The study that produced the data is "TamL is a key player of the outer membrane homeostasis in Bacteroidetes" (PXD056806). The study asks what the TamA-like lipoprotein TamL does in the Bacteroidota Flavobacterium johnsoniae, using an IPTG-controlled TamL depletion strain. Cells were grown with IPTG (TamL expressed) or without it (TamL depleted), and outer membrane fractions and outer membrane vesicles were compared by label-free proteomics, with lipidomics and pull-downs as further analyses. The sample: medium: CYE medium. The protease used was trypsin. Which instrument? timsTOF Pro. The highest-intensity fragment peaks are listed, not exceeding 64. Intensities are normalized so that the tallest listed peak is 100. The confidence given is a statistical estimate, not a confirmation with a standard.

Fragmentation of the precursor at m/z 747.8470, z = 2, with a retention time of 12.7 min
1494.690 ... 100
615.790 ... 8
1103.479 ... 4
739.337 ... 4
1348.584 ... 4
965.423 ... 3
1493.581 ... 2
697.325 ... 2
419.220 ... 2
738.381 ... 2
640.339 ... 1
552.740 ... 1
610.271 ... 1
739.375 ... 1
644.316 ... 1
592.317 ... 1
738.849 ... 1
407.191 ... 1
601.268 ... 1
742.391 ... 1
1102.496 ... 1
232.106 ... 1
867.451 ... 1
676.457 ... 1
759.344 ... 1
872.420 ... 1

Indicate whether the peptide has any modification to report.
No, none.

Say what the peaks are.
precursor 1494.690
y10++ 615.790
precursor-NH3++ 739.337
b11 1348.584
y8 965.423
y11++ 697.325
b10++ 610.271
b5 644.316
precursor-H2O++ 738.849
y3 407.191
b10-H2O++ 601.268
y9 1102.496
b6 759.344
b7 872.420

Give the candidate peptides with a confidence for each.
TYKHNDLESMEK, 99%

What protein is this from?
8-amino-7-oxononanoate synthase (BKM63_13060, A0A1J7BRY0), residues 156 to 167 (other genes whose proteins hold it: 1).